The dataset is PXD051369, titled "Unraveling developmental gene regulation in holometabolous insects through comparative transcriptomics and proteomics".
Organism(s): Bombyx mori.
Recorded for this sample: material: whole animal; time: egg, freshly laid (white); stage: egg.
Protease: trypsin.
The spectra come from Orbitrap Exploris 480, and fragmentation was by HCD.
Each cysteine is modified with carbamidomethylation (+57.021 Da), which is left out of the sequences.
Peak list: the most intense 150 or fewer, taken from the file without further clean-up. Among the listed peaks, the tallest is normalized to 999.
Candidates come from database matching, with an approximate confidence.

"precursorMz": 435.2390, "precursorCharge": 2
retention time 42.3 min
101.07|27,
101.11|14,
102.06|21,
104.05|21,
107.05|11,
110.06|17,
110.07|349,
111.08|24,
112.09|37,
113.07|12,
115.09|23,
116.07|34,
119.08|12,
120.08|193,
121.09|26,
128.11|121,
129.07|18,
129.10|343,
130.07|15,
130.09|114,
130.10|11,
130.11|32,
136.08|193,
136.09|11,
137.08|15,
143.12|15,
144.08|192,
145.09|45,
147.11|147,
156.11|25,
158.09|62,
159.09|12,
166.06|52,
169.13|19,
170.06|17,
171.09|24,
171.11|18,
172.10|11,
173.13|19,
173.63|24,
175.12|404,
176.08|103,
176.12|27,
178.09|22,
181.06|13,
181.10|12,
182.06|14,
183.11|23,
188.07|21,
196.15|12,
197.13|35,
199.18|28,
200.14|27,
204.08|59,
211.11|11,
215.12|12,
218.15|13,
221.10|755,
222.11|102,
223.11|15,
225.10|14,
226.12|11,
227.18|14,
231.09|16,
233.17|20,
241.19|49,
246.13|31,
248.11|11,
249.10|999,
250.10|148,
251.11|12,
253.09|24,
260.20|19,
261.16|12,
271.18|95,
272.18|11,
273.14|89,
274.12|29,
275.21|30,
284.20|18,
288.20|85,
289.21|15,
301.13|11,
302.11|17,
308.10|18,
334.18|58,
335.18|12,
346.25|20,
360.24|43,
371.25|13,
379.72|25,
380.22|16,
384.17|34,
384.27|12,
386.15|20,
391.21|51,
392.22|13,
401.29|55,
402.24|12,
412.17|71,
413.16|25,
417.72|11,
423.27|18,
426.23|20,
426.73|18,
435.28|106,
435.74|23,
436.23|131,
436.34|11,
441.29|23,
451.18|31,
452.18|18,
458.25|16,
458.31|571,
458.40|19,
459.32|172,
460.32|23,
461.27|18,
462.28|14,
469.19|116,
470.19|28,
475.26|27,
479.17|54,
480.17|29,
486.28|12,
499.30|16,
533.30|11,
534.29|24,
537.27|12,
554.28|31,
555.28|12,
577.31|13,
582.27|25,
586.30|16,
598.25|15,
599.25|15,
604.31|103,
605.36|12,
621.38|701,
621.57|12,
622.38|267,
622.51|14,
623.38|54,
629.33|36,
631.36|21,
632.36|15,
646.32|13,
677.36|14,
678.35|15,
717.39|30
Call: [Glu->pyro-Glu]-EHYGLIR (prob. 90%)
PTMs: cyclisation to pyroglutamate on the N-terminus; Calculated monoisotopic mass: 868.4555 Da; Observed mass: 868.463 Da
Assignments: imm E = 102.06; imm H = 110.07; imm H isotope = 111.08; imm R-NH3 = 112.09; imm Y = 136.08; imm Y isotope = 137.08; int. GL-CO = 143.12; y1-NH3 = 158.09; y1-NH3 isotope = 159.09; int. GL = 171.11; y1 = 175.12; y1 isotope = 176.12; int. LI-CO = 199.18; a2 = 221.10; a2 isotope = 222.11; a2 2nd isotope = 223.11; int. LI = 227.18; b2-H2O = 231.09; b2 = 249.10; b2 isotope = 250.10; b2 2nd isotope = 251.11; y2-NH3 = 271.18; y2-NH3 isotope = 272.18; int. HY-CO = 273.14; int. GLI = 284.20; y2 = 288.20; y2 isotope = 289.21; int. HY = 301.13; int. YGL = 334.18; int. YGL isotope = 335.18; y6++ = 379.72; y6++ isotope = 380.22; a3 = 384.17; y3-NH3 = 384.27; y3 = 401.29; b3 = 412.17; precursor-H2O++ = 426.23; precursor-NH3++ = 426.73; y4-NH3 = 441.29; b4-H2O = 451.18; b4-H2O isotope = 452.18; y4 = 458.31; y4 isotope = 459.32; y4 2nd isotope = 460.32; b4 = 469.19; b4 isotope = 470.19; a5 = 554.28; a5 isotope = 555.28; b5 = 582.27; y5 = 621.38; y5 isotope = 622.38; y5 2nd isotope = 623.38